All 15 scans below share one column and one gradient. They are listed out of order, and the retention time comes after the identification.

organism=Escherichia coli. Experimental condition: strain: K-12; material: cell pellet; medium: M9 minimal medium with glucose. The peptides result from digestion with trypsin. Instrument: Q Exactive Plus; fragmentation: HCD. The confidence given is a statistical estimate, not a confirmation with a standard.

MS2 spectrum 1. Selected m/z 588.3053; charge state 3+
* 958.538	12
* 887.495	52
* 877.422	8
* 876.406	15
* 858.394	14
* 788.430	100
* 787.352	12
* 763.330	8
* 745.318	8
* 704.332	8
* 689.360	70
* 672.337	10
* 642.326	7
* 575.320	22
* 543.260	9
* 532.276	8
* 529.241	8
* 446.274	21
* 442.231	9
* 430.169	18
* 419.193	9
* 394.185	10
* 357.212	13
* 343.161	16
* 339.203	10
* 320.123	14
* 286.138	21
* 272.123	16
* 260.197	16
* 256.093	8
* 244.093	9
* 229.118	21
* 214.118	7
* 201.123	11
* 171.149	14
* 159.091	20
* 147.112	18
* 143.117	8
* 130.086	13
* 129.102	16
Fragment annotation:
129.102 → y1-H2O
130.086 → y1-NH3
147.112 → y1
159.091 → immonium W
201.123 → a2
214.118 → internal VN
229.118 → b2
244.093 → internal NE
260.197 → y2
272.123 → internal DGV
286.138 → b3
320.123 → internal FGD
343.161 → internal VNE
419.193 → internal DGVF
430.169 → internal NEW
442.231 → internal VVNE
446.274 → y3
529.241 → internal VNEW
532.276 → b5
575.320 → y4
672.337 → y5-NH3
689.360 → y5
704.332 → b7
787.352 → b8-H2O
788.430 → y6
858.394 → b9-H2O
876.406 → b9
887.495 → y7
958.538 → y8
First choice: IDGVFGDTAVVNEWLK - confident
tR = 108.1 min

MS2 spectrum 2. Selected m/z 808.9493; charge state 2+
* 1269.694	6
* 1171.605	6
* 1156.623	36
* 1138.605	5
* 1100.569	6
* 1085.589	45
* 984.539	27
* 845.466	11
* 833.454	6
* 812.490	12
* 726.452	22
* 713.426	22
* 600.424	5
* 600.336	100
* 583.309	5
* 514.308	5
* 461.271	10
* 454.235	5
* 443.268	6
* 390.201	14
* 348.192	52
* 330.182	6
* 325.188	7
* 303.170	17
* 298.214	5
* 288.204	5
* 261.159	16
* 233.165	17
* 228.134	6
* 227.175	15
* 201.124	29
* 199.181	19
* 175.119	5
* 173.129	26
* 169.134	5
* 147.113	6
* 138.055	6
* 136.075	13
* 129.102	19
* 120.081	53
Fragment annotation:
120.081 → immonium F
129.102 → y1-H2O
147.113 → y1
173.129 → a2
201.124 → b2
228.134 → internal LN
233.165 → internal LF-CO
261.159 → internal LF
325.188 → internal PLN
330.182 → b3-H2O
348.192 → b3
390.201 → y3
443.268 → b4-H2O
514.308 → b5-H2O
583.309 → y5-NH3
600.336 → y5
713.426 → y6
812.490 → y7
984.539 → y9
1085.589 → y10
1138.605 → y11-H2O
1156.623 → y11
First choice: SLFLATGDVLPLNEK - confident
tR = 98.2 min

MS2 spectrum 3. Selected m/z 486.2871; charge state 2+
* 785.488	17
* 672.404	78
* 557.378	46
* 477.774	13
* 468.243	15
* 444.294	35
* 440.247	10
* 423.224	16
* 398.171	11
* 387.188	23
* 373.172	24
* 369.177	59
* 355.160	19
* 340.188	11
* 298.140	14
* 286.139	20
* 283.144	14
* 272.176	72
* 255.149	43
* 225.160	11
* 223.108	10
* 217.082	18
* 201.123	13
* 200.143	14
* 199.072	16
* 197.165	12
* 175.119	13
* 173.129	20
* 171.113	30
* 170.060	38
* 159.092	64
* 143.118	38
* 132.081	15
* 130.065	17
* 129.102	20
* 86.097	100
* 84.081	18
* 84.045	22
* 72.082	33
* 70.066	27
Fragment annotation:
72.082 → immonium V
86.097 → immonium L/I
143.118 → internal LG-CO
159.092 → immonium W
171.113 → internal LG
175.119 → y1
272.176 → a2
286.139 → internal DLG
444.294 → y4
477.774 → precursor-NH3++
557.378 → y5
672.404 → y6
785.488 → y7
First choice: WLDLGIVR - confident
tR = 90.5 min

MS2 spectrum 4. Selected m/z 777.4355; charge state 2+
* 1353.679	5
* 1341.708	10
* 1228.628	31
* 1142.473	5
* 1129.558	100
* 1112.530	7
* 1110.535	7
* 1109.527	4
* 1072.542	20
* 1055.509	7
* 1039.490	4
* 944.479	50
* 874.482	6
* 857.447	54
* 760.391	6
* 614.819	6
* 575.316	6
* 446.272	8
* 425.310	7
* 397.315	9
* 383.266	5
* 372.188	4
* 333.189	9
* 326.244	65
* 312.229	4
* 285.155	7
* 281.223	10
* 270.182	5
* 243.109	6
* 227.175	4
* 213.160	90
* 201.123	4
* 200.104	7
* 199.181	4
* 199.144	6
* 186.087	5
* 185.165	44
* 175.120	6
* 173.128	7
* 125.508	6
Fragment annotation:
173.128 → internal LS-CO
175.120 → y1
185.165 → a2
186.087 → internal GQ
199.181 → internal LL-CO
201.123 → internal LS
213.160 → b2
227.175 → internal LL
270.182 → internal LVG
285.155 → internal VGQ
326.244 → b3
333.189 → y3
372.188 → y7-NH3++
383.266 → internal LLVG
397.315 → a4
425.310 → b4
446.272 → y4
575.316 → y5
614.819 → y12++
760.391 → y7
857.447 → y8
944.479 → y9
1055.509 → y10-NH3
1072.542 → y10
1112.530 → y11-NH3
1129.558 → y11
1228.628 → y12
1341.708 → y13
First choice: VLLVGQSPNAELSAR - confident
tR = 70.6 min

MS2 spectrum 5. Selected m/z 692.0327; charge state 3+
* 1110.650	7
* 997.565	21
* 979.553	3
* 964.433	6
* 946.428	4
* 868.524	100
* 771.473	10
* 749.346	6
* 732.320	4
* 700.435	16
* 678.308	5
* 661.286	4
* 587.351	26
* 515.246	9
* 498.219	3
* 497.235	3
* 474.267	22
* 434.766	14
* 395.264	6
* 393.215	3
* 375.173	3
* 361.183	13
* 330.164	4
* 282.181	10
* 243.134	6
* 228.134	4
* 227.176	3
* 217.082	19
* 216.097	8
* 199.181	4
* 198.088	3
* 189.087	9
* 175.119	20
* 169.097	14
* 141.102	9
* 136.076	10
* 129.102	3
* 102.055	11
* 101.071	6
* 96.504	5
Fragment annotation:
101.071 → immonium Q
102.055 → immonium E
136.076 → immonium Y
141.102 → internal PA-CO
169.097 → internal PA
175.119 → y1
189.087 → a2
198.088 → internal SQ-H2O
199.181 → internal LL-CO
216.097 → internal SQ
217.082 → b2
227.176 → internal LL
228.134 → internal LN
243.134 → internal EL
282.181 → internal PAL
330.164 → b3
361.183 → y3
395.264 → internal PALL
434.766 → y8++
474.267 → y4
497.235 → b5-H2O
498.219 → b5-NH3
515.246 → b5
587.351 → y5
661.286 → b6-NH3
678.308 → b6
700.435 → y6
732.320 → b7-NH3
749.346 → b7
771.473 → y7
868.524 → y8
946.428 → b9-H2O
964.433 → b9
979.553 → y9-H2O
997.565 → y9
1110.650 → y10
First choice: SELNAYASQIEPALLIADR - confident
tR = 102.0 min

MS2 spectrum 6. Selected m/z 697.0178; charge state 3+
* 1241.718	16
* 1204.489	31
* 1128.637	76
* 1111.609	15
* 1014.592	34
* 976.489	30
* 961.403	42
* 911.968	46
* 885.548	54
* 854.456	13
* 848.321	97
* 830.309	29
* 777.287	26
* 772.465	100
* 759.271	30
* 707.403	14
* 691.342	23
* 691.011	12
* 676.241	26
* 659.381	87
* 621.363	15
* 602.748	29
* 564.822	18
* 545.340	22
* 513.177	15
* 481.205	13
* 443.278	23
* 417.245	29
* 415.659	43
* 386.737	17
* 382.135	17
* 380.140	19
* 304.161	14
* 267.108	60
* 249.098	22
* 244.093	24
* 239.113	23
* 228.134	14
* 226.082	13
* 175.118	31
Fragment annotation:
175.118 → y1
226.082 → internal NE-H2O
228.134 → internal IN
239.113 → a2
244.093 → internal NE
249.098 → b2-H2O
267.108 → b2
304.161 → y2
380.140 → b6-H2O++
382.135 → b3
386.737 → y6++
415.659 → b7-H2O++
417.245 → y3
443.278 → y7++
481.205 → b8++
513.177 → b4
545.340 → y4
564.822 → y9++
602.748 → b10++
621.363 → y10++
659.381 → y5
676.241 → b5
691.011 → precursor-H2O+++
691.342 → precursor-NH3+++
707.403 → y12++
759.271 → b6-H2O
772.465 → y6
777.287 → b6
830.309 → b7-H2O
848.321 → b7
854.456 → y14++
885.548 → y7
911.968 → y15++
961.403 → b8
976.489 → y16++
1014.592 → y8
1111.609 → y9-NH3
1128.637 → y9
1204.489 → b10
1241.718 → y10
First choice: HEDMYTAINELINKLER - confident
tR = 107.8 min

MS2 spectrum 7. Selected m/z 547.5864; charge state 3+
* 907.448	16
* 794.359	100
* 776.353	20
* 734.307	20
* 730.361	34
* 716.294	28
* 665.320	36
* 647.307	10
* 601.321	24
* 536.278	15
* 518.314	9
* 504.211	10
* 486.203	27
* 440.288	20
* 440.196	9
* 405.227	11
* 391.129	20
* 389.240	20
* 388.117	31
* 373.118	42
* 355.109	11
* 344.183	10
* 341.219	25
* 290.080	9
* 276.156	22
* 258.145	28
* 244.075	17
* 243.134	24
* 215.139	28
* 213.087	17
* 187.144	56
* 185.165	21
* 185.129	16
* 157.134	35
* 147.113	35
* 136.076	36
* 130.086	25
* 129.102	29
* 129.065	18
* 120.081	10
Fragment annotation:
129.102 → y1-H2O
130.086 → y1-NH3
147.113 → y1
187.144 → internal TL-CO
215.139 → internal TL
243.134 → internal LE
258.145 → y2-H2O
276.156 → y2
290.080 → b2
344.183 → internal TLE
373.118 → b3-H2O
389.240 → y3
391.129 → b3
486.203 → b4-H2O
504.211 → b4
536.278 → y4
601.321 → y5-CH4SO
647.307 → y5-H2O
665.320 → y5
716.294 → b6-H2O
730.361 → y6-CH4SO
734.307 → b6
776.353 → y6-H2O
794.359 → y6
907.448 → y7
First choice: EC[+57.0215]TLETLEEM[+15.9949]LEK - confident
tR = 107.2 min

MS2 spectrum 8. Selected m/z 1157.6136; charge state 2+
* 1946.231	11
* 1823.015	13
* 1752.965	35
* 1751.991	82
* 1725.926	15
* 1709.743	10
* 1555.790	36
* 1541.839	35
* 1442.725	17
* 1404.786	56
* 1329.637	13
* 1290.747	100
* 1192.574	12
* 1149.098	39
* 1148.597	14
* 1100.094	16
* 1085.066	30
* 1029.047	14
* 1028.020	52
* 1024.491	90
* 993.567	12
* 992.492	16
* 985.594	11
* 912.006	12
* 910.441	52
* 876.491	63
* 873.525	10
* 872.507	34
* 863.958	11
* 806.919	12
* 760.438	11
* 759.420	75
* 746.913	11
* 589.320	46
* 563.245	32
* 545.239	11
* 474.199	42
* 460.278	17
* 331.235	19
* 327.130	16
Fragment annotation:
327.130 → b4-H2O
331.235 → y3
460.278 → y4
474.199 → b5-H2O
545.239 → b6-H2O
563.245 → b6
589.320 → y5
759.420 → y7
806.919 → b16++
872.507 → y8
876.491 → y16++
910.441 → b9
912.006 → y17++
985.594 → y9
992.492 → b19++
1024.491 → b10
1028.020 → b20++
1029.047 → y19++
1100.094 → y21++
1148.597 → precursor-H2O++
1149.098 → precursor-NH3++
1192.574 → b12
1290.747 → y12
1329.637 → b13
1404.786 → y13
1442.725 → b14
1541.839 → y14
1555.790 → b15
1725.926 → b17
1751.991 → y16
1823.015 → y17
First choice: DAASFAPLHNPAHLIGIEEALK - confident
tR = 88.4 min

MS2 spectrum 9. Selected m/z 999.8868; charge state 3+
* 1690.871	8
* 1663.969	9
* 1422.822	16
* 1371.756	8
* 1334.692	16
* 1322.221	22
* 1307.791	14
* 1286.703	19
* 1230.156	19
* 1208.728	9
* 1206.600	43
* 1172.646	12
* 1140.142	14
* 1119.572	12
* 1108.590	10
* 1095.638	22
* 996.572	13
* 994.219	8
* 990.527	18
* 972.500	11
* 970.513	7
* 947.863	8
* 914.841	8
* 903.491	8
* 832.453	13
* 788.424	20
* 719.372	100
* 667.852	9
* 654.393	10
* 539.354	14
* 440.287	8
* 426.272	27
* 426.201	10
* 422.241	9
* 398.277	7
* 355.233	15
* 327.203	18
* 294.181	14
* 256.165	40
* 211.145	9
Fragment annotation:
211.145 → internal IP
256.165 → b3
294.181 → y2
355.233 → b4
398.277 → a5
422.241 → y3
426.201 → internal PAEQ
426.272 → b5
539.354 → b6
654.393 → b7
667.852 → y12++
719.372 → y6
788.424 → y15++
832.453 → y7
903.491 → y8
914.841 → y26+++
947.863 → y27+++
972.500 → y9-H2O
990.527 → y9
994.219 → precursor-NH3+++
996.572 → b10
1095.638 → b11
1108.590 → y21++
1119.572 → y10
1140.142 → b23++
1172.646 → y22++
1206.600 → y11
1208.728 → b12
1230.156 → y23++
1286.703 → y24++
1307.791 → b13
1322.221 → y25++
1334.692 → y12
1371.756 → y26++
1422.822 → b14
1663.969 → b17
1690.871 → y16
First choice: GVVVAIDKDVVLVDAGLKSESAIPAEQFK - confident
tR = 94.4 min

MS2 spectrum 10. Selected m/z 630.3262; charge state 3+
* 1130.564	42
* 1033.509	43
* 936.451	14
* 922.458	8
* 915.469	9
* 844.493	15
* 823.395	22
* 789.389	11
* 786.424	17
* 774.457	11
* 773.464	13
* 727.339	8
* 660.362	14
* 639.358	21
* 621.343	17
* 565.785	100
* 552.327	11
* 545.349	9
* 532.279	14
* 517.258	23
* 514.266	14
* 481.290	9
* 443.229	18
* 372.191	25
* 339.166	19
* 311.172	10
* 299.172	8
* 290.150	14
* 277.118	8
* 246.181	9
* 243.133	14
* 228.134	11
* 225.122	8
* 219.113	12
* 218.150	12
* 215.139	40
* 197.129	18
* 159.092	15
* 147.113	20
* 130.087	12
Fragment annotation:
130.087 → y1-NH3
147.113 → y1
159.092 → immonium W
215.139 → a2
218.150 → y2
219.113 → internal FA
225.122 → b2-H2O
228.134 → internal LN
243.133 → b2
277.118 → internal FE
290.150 → internal FAA
299.172 → internal ALN
372.191 → b3-H2O
443.229 → b4-H2O
514.266 → b5-H2O
517.258 → y8++
532.279 → b5
565.785 → y9++
727.339 → internal PPFEQQ
789.389 → y6
936.451 → y7
1033.509 → y8
1130.564 → y9
First choice: ELFAALNPPFEQQWAK - confident
Another precursor seems to contribute: RQPVASFEQALDWLVK/3 at m/z 629.68, with y2 246.181, b4 481.290, y4 545.349, b5 552.327, b6 639.358, b7 786.424, y7 844.493, b8 915.469
tR = 104.2 min

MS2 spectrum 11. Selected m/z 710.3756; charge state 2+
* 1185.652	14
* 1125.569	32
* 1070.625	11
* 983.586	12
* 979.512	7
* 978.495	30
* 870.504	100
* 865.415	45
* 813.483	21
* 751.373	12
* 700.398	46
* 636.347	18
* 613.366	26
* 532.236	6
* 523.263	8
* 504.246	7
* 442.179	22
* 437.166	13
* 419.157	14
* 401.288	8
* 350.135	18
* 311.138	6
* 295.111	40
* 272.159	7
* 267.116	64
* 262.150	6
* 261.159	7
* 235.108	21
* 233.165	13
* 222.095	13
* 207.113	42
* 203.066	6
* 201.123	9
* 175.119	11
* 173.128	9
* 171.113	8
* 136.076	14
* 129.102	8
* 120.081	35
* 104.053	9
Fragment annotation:
120.081 → immonium F
171.113 → internal LG
173.128 → internal SL-CO
175.119 → y1
201.123 → internal SL
203.066 → internal DS
207.113 → a2
235.108 → b2
350.135 → b3
401.288 → y3
419.157 → b4-H2O
437.166 → b4
532.236 → b5-H2O
613.366 → y5
700.398 → y6
813.483 → y7
870.504 → y8
983.586 → y9
1070.625 → y10
1185.652 → y11
First choice: SFDSLGLSPDILR - confident
Another precursor seems to contribute: MYFLNDLNFSR/2 at m/z 710.34, with y2 262.150, b2 295.111, b3 442.179, y4 523.263, y5 636.347, y6 751.373, y7 865.415, y8 978.495, y9 1125.569
tR = 97.6 min

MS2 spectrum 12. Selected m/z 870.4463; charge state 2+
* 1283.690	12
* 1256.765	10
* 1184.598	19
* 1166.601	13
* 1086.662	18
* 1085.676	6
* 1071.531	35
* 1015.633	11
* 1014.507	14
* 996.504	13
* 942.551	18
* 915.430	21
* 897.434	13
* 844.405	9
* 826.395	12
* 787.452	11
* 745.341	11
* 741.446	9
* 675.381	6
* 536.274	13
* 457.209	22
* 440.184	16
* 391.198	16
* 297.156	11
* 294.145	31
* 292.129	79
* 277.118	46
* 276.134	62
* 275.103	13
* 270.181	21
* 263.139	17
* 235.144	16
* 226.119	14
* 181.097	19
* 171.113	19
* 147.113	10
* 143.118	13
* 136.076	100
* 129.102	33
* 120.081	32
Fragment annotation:
120.081 → immonium F
136.076 → immonium Y
143.118 → a2
171.113 → b2
235.144 → internal VY-CO
263.139 → internal VY
270.181 → b3
276.134 → y2-H2O
277.118 → y2-NH3
292.129 → internal YQ
294.145 → y2
391.198 → internal VYQ
440.184 → y3-NH3
457.209 → y3
745.341 → b8
826.395 → b9-H2O
844.405 → b9
897.434 → b10-H2O
915.430 → b10
996.504 → b11-H2O
1014.507 → b11
1071.531 → b12
1166.601 → b13-H2O
1283.690 → b14
First choice: LGVGSDDTVAVGIVYQF - confident
tR = 119.2 min

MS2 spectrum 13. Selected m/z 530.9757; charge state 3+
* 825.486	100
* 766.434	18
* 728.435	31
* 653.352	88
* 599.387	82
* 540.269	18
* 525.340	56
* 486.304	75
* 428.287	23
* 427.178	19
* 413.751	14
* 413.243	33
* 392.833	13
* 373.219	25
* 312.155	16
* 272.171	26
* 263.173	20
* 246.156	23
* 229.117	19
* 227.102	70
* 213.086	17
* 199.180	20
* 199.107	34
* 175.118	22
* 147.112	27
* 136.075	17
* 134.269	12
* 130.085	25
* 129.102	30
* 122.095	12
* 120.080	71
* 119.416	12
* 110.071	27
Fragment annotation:
175.118 → y1
199.107 → internal TP
213.086 → internal PD
227.102 → internal PE
229.117 → internal DL
272.171 → y2
312.155 → internal PDV
373.219 → y3
413.243 → y7++
486.304 → y4
540.269 → b5
599.387 → y5
653.352 → b6
728.435 → y6
766.434 → b7
825.486 → y7
First choice: LPDVDLLPELITPR - confident
tR = 113.4 min

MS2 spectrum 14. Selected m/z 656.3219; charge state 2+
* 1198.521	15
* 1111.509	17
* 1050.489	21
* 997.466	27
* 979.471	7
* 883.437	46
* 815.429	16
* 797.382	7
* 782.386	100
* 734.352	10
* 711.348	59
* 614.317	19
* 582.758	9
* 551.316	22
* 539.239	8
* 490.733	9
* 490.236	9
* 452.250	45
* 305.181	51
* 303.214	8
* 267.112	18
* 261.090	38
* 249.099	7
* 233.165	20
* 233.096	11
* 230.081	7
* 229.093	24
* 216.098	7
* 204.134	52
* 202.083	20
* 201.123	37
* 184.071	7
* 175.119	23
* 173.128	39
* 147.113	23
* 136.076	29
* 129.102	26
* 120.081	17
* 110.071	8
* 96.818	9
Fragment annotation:
120.081 → immonium F
129.102 → y1-H2O
147.113 → y1
173.128 → a2
184.071 → internal SN-H2O
201.123 → b2
202.083 → internal SN
204.134 → y2
216.098 → internal NT
229.093 → internal NN
305.181 → y3
452.250 → y4
490.236 → y9-H2O++
490.733 → y9-NH3++
551.316 → y5
711.348 → y6
782.386 → y7
883.437 → y8
979.471 → y9-H2O
1111.509 → y10
First choice: LSNNTAC[+57.0215]VFTGK - confident
tR = 55.2 min

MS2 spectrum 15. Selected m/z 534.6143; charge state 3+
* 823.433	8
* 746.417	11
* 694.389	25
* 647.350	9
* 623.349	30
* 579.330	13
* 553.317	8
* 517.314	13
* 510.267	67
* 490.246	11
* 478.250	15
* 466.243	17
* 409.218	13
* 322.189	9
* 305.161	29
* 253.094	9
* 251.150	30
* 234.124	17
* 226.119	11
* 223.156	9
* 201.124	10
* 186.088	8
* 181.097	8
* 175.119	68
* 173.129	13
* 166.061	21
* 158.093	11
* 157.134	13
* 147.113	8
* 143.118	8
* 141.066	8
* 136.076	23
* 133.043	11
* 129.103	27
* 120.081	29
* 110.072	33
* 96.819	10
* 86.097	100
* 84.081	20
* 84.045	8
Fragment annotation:
84.045 → immonium E-H2O
84.081 → immonium K-NH3
86.097 → immonium L/I
110.072 → immonium H
120.081 → immonium F
158.093 → y1-NH3
175.119 → y1
223.156 → a2
251.150 → b2
253.094 → internal HD
305.161 → y2-NH3
322.189 → y2
409.218 → y3
490.246 → b9++
510.267 → y4
623.349 → y5
694.389 → y6
823.433 → y7
First choice: IHDKPSTEAITSFR - confident
tR = 47.7 min